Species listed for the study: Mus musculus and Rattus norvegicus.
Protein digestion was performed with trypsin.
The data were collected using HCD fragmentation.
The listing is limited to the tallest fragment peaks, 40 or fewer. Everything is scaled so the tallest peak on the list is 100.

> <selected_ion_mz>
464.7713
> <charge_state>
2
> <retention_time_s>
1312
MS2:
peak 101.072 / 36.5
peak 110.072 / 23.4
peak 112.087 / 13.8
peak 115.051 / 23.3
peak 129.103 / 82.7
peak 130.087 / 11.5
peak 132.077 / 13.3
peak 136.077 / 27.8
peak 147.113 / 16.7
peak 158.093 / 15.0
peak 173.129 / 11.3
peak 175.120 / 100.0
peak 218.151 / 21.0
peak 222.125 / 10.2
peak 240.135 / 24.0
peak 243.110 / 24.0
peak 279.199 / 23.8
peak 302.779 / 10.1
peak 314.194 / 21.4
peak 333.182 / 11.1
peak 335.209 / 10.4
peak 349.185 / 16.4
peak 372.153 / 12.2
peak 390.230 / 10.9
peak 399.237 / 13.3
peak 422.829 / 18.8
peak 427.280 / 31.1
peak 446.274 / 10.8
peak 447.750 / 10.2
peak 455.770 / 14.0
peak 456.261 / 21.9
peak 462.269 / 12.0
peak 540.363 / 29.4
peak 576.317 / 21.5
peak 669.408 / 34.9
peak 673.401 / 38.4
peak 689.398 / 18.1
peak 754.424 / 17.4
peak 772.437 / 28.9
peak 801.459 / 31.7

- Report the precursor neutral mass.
  927.528 Da = 2 × (m/z − 1.00728).

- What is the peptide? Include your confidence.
  GGQELIRR - confident

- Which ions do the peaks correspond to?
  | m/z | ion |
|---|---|
| 175.120 | y1 |
| 101.072 | immonium Q |
| 669.408 | y5-NH3 |
| 427.280 | y3-NH3 |
| 540.363 | y4-NH3 |
| 243.110 | b3 |
| 279.199 | y4²⁺ |
| 115.051 | b2 |
| 456.261 | prec-NH3²⁺ |
| 314.194 | y2-NH3 |
| 754.424 | b7 |
| 158.093 | y1-NH3 |
| 455.770 | prec-H2O²⁺ |
| 112.087 | immonium R-NH3 |
| 399.237 | y6-NH3²⁺ |
| 372.153 | b4 |
| 335.209 | y5-NH3²⁺ |

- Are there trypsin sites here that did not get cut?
  The missed-cleavage count is 1, with no cut after R7.

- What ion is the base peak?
  mz=175.120; ion=y1; description=the last residue (R), charge 1+